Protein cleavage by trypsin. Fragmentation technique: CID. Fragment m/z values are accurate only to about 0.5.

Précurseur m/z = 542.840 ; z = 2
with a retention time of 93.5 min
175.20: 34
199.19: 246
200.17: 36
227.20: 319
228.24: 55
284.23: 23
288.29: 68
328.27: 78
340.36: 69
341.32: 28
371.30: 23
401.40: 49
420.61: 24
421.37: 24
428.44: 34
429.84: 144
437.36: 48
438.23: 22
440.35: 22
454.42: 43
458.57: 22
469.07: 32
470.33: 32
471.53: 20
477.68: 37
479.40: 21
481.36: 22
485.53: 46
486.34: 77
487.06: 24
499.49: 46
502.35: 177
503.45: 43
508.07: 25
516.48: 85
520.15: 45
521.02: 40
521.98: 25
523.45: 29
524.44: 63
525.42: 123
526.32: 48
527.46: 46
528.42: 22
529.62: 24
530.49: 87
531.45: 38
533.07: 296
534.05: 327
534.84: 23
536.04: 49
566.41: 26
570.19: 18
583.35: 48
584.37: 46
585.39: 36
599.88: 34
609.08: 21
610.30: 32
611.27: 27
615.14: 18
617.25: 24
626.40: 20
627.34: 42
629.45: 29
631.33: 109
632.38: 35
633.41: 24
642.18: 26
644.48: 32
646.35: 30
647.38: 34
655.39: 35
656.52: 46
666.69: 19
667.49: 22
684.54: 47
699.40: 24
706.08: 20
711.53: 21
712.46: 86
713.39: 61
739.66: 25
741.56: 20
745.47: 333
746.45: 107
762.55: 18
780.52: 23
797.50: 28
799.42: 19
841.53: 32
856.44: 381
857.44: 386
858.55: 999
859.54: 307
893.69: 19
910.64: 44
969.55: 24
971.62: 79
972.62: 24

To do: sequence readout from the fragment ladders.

The precursor ion at m/z 542.840 carries charge 2+, so its neutral mass is 1083.665 Da.

y-ion ladder, read starting at the C-terminus, from H2O plus a proton (19.018):
y1 175.20: +156.18 = R
y2 288.29: +113.09 = L/I
y3 401.40: +113.11 = L/I
y4 502.35: +100.95 = T
y5 631.33: +128.98 = E
y6 745.47: +114.14 = N
y7 858.55: +113.08 = L/I
y8 971.62: +113.07 = L/I
The last y ion falls 113.05 short of MH+, which corresponds to L/I

The b-ion series, read from the N-terminus, with a start of 1.007 (one proton):
b2 227.20: +226.19 = a gap consistent with E + P, or L/I + L/I
b3 340.36: +113.16 = L/I
b4 454.42: +114.06 = N
b5 583.35: +128.93 = E
b7 797.50: +214.15 = a gap consistent with D + V, or L/I + T
b8 910.64: +113.14 = L/I
The gap from the last b ion to the whole peptide (MH+, less water) is 156.02, which corresponds to R

The match is ILLNETLLR (calculated mass 1083.665 Da). The masses do not tell L from I, so that choice is not read from the ladders.

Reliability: firm, 99%
Interpreted peaks: 175.20 is y1, 288.29 is y2, 401.40 is y3, 502.35 is y4, 631.33 is y5, 745.47 is y6, 858.55 is y7, 429.84 is y7^2, 971.62 is y8, 227.20 is b2, 340.36 is b3, 454.42 is b4, 583.35 is b5, 797.50 is b7, 910.64 is b8, 841.53 is y7-NH3, 437.36 is b4-NH3, 566.41 is b5-NH3, 667.49 is b6-NH3, 780.52 is b7-NH3, 199.19 is a2, 534.05 is parent-H2O^2, 503.45 is y4 M+1, 632.38 is y5 M+1, 746.45 is y6 M+1, 859.54 is y7 M+1, 972.62 is y8 M+1